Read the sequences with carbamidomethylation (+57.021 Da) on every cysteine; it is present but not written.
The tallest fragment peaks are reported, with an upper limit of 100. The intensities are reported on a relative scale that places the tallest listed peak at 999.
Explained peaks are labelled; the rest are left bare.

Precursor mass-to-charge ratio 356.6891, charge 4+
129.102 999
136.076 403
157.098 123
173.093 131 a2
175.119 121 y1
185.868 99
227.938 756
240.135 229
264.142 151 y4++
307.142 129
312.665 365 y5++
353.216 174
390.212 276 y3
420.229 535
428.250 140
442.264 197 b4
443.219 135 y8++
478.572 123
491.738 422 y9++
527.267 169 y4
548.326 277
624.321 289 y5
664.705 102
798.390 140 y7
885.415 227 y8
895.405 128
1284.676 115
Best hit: AEKLPSSSPHTNR, 99%
Elemental formula: C59H98N20O21; Error: +4.0 ppm; Share of listed intensity explained: 38%; Cleavages seen: 7 of 12; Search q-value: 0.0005; Peptide ends: one end was not made by the enzyme; Order not shown by the fragments: A1-L4, T11-N12

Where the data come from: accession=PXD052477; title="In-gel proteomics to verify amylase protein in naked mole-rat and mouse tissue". Organisms in this study: Mus musculus and Heterocephalus glaber. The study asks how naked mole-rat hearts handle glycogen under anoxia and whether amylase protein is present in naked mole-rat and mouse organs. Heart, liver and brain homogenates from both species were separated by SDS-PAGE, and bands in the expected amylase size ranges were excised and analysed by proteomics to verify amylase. Recorded for this sample: extract: in-gel tryptic digest. The peptides result from digestion with trypsin. Fragmentation by HCD; spectra measured on Orbitrap Exploris 480.